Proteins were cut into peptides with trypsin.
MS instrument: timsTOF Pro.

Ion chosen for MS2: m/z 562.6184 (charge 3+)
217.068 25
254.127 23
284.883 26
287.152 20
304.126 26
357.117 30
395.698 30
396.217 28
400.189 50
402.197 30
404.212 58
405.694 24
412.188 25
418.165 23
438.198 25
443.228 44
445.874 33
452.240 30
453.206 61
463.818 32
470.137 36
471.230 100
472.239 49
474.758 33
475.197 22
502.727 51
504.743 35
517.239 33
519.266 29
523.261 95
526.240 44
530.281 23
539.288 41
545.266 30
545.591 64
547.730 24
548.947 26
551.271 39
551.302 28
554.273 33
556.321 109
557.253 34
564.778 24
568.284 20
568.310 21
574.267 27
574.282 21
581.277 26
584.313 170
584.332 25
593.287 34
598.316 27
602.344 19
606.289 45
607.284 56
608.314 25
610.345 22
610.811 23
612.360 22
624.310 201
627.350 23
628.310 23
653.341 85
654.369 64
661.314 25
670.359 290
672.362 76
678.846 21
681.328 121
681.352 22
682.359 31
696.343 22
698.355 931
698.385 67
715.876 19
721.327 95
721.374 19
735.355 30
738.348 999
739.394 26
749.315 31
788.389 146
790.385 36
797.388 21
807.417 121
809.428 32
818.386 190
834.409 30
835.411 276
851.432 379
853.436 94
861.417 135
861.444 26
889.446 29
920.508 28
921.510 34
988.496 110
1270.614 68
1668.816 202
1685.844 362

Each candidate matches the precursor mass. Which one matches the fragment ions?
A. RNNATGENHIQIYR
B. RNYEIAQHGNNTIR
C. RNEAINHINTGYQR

C, sequence RNEAINHINTGYQR. Matched b and y ion counts: 1 for A, 0 for B and 13 for C.

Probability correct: 0.99
What each peak is:
523.261 y_4
624.310 y_5
738.348 y_6
851.432 y_7
988.496 y_8
608.314 y_10²⁺
400.189 b_3
471.230 b_4
584.313 b_5
698.355 b_6
835.411 b_7
474.758 b_8²⁺
610.811 b_11²⁺
606.289 y_5-H2O
607.284 y_5-NH3
721.327 y_6-NH3
834.409 y_7-NH3
254.127 b_2-NH3
681.328 b_6-NH3
818.386 b_7-NH3
556.321 a_5
670.359 a_6
807.417 a_7
1685.844 precursor